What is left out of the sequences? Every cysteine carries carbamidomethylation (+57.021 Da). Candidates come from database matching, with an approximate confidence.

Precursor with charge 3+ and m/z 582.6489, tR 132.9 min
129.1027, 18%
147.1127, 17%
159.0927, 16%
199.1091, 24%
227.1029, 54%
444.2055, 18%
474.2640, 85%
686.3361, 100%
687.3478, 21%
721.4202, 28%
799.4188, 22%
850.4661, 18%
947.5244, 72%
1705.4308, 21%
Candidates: {"KEDALEIPELSNFLK": "90%"}
Molecular formula: C79H128N18O26; Monoisotopic mass: 1744.9247 Da; Precursor error: +0.1 ppm; Bonds covered: 6 of 14; Source protein: Piwi domain-containing protein (csr-1, H2KZD5); Protein positions: 269-283; Neutral mass: 1744.925 Da; Residues whose order the peaks leave open: K1-A4, L5-E6, L10-L14
Peaks accounted for: 147.1127 y1, 721.4202 y6, 850.4661 y7, 947.5244 y8, 474.2640 y8++, 444.2055 b4, 686.3361 b6, 799.4188 b7, 129.1027 y1-H2O, 199.1091 int PE-CO, 227.1029 int PE

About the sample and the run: Source organism: Caenorhabditis elegans. Sample details: material: whole animals, neuronal proteins labelled by TurboID; genotype: pan-neuronal pkc-1(A160E) gain of function; pan-neuronal TurboID; time: young adult; extract: streptavidin-enriched proteins, total peptides. Enzymatic digestion was performed using trypsin. For these measurements the instrument was Q Exactive HF and fragmentation was done by HCD.